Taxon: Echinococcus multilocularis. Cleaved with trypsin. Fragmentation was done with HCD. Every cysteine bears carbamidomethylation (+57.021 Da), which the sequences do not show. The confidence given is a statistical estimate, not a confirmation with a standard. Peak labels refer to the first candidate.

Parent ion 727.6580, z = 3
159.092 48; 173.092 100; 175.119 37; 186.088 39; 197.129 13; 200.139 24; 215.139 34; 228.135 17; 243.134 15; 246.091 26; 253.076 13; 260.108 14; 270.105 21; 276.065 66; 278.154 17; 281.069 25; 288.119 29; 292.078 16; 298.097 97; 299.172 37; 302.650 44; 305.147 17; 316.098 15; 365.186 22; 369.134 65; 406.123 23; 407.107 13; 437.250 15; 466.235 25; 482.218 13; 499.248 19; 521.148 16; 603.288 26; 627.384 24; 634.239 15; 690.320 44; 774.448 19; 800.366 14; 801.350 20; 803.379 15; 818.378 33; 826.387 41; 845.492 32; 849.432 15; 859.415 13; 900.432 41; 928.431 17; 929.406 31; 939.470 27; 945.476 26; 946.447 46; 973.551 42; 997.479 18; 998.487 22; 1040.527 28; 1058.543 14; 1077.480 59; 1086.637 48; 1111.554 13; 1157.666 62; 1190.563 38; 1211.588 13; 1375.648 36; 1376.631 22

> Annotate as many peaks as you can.
y2	278.154
y3	365.186
y4	466.235
y5	603.288
y6	690.320
y7	818.378
y8	946.447
y9	1077.480
y10	1190.563
y12	1375.648
b2	173.092
b3	288.119
y7-H2O	800.366
y7-NH3	801.350
y8-H2O	928.431
y8-NH3	929.406
b3-H2O	270.105
internal LGQ	299.172
internal CMN	406.123
internal DCM	407.107
internal DCMN	521.148

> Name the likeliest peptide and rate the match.
TADCMNLGQLMQQSHTSMK [99%]

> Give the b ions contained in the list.
b2 and b3.

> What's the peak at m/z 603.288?
The ion observed at m/z 603.288 is y5. It represents the last 5 residues (HTSMK), charge 1+.

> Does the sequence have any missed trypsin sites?
None.